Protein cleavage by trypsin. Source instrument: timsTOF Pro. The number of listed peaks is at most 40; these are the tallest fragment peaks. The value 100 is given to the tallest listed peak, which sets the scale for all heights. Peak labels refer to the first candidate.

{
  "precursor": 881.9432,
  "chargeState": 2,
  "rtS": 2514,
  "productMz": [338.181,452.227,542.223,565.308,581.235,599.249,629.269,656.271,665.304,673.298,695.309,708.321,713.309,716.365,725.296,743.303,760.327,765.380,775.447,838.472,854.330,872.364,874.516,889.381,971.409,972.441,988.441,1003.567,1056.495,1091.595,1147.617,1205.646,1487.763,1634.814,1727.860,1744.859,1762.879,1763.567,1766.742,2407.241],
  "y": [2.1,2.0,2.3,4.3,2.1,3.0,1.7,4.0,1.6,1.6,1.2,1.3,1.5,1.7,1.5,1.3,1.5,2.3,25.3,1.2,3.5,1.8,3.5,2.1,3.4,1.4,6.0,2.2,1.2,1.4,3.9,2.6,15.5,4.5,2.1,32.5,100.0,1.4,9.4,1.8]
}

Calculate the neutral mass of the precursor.
1761.872 Da, where the mass equals 2 times (m/z − 1.00728).

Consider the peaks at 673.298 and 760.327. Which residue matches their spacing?
The interval measures 87.029 and matches serine (S), residue mass 87.032.

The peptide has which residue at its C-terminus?
Arginine (R).

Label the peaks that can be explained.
{"y2 +YR": 338.181, "y3 +N": 452.227, "y4 +L": 565.308, "y6 +PI": 775.447, "y7 +V": 874.516, "y8 +E": 1003.567, "y10 +GS": 1147.617, "y14": 1487.763, "y15 +F": 1634.814, "b7": 673.298, "b8 +S": 760.327, "b9 +E": 889.381, "b10 +V": 988.441, "b5-NH3": 542.223, "b6-NH3": 599.249, "b7-NH3": 656.271, "b8-NH3": 743.303, "b10-NH3": 971.409, "precursor": 1762.879}

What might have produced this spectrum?
QFGPEGGSEVPILNYR
Confidence: 99%

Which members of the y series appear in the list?
y2, y3, y4, y6, y7, y8, y10, y14 and y15.

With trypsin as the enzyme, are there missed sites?
Zero.

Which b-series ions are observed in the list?
b7, b8, b9 and b10.